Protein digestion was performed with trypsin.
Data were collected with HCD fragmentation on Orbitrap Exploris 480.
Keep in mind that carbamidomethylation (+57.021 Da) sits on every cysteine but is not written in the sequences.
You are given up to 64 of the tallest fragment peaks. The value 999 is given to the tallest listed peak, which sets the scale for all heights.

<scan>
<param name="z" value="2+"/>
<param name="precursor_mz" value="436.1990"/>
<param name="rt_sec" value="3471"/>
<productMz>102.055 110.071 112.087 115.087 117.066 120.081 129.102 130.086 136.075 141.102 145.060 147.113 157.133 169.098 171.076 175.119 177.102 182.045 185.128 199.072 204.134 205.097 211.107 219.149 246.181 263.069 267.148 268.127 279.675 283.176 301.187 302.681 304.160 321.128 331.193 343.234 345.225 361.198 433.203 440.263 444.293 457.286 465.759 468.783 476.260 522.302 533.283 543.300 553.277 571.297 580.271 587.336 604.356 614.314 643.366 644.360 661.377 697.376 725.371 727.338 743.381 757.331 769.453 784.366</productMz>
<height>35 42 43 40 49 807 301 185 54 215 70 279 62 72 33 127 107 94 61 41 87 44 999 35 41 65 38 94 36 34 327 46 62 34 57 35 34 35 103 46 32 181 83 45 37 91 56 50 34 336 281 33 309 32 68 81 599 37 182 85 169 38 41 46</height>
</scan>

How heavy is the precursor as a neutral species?
Applying (m/z − 1.00728) × 2 yields 870.383 Da.

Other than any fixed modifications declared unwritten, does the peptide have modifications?
No modification to report.

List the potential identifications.
SGFFEER 0.99

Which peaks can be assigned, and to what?
immonium F at 120.081, y4 at 580.271, y1 at 175.119, y3 at 433.203, y5 at 727.338, b2 at 145.060, y2 at 304.160, a2 at 117.066, y6 at 784.366, immonium R-NH3 at 112.087, immonium E at 102.055

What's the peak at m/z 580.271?
Assignment for m/z 580.271: y4, i.e. the last 4 residues (FEER), charge 1+.